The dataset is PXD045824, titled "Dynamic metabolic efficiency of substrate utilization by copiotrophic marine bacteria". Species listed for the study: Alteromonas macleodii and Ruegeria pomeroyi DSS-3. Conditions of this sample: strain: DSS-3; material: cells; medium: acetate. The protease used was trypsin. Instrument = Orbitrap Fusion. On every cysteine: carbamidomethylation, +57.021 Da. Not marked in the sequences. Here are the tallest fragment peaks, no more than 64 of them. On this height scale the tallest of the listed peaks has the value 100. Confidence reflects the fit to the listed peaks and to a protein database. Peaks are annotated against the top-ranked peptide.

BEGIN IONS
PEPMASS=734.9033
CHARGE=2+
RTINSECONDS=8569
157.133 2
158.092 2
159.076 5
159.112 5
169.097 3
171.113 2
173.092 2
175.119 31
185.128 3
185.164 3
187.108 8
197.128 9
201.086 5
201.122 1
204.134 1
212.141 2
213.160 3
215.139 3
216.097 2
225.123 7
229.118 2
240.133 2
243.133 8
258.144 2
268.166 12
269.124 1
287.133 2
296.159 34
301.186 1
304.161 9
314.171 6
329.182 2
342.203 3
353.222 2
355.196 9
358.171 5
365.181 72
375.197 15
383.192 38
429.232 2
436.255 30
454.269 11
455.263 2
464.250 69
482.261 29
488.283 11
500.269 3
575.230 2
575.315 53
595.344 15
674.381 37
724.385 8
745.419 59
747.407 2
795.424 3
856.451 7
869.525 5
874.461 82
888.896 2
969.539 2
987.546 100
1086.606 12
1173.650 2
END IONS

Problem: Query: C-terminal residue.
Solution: The residue is arginine (R).

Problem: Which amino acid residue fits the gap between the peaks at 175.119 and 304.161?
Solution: The spacing of 129.042 matches glutamate (E), whose residue mass is 129.043.

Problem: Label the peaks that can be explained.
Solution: 175.119 -> y1 +R, 304.161 -> y2 +E, 375.197 -> y3 +A, 488.283 -> y4 +L, 575.315 -> y5 +S, 674.381 -> y6 +V, 745.419 -> y7 +A, 874.461 -> y8 +E, 987.546 -> y9 +L, 1086.606 -> y10 +V, 1173.650 -> y11 +S, 225.123 -> b2 +(pyro)-QL, 296.159 -> b3 +A, 383.192 -> b4 +S, 482.261 -> b5 +V, 595.344 -> b6 +L, 724.385 -> b7 +E, 795.424 -> b8 +A, 158.092 -> y1-NH3, 287.133 -> y2-NH3, 358.171 -> y3-NH3, 856.451 -> y8-H2O, 969.539 -> y9-H2O, 365.181 -> b4-H2O, 464.250 -> b5-H2O, 197.128 -> a2, 268.166 -> a3, 355.196 -> a4, 157.133 -> LA-CO internal, 159.076 -> AS internal, 159.112 -> SV-CO internal, 169.097 -> SV-H2O internal, 171.113 -> AV internal, 173.092 -> EA-CO internal, 185.128 -> LA internal, 185.164 -> VL-CO internal, 187.108 -> SV internal, 201.086 -> EA internal, 201.122 -> SL internal, 213.160 -> VL internal, 215.139 -> LE-CO internal, 240.133 -> ASV-H2O internal, 243.133 -> LE internal, 258.144 -> ASV internal, 314.171 -> LEA internal, 342.203 -> VLE internal, 429.232 -> SVLE internal

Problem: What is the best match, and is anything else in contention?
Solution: (pyro)-QLASVLEAVSLAER - almost certain